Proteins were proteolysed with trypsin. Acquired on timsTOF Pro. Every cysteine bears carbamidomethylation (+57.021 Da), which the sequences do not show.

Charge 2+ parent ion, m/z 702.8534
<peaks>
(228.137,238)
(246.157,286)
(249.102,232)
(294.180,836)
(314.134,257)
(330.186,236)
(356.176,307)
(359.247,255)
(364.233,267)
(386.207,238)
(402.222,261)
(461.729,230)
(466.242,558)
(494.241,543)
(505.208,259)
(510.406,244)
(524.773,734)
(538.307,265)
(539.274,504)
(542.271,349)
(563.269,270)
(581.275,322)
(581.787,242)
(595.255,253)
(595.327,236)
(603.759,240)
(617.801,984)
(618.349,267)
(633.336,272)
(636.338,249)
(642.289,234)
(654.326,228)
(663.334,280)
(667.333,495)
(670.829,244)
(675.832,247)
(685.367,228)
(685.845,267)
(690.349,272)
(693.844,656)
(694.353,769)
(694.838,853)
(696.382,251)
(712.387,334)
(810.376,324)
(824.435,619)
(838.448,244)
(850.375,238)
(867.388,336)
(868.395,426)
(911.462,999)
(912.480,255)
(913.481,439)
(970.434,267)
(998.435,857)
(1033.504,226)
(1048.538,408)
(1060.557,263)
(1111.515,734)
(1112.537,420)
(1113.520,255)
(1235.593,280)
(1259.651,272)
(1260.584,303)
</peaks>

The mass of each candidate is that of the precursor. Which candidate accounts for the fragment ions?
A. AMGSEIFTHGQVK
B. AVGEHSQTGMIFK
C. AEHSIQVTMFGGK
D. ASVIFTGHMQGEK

B, peptide AVGEHSQTGMIFK. Matches (b and y ions) = 1 for A, 17 for B, 2 for C and 1 for D.

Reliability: firm, 99%
Annotated peaks:
m/z 228.137: b3
m/z 294.180: y2
m/z 466.242: a5
m/z 494.241: b5
m/z 524.773: y9²⁺
m/z 538.307: y4
m/z 581.275: b6
m/z 595.327: y5
m/z 617.801: y11²⁺
m/z 667.333: y12²⁺
m/z 693.844: precursor-H2O²⁺
m/z 696.382: y6
m/z 810.376: b8
m/z 824.435: y7
m/z 850.375: b9-NH3
m/z 867.388: b9
m/z 911.462: y8
m/z 998.435: b10
m/z 1048.538: y9
m/z 1111.515: b11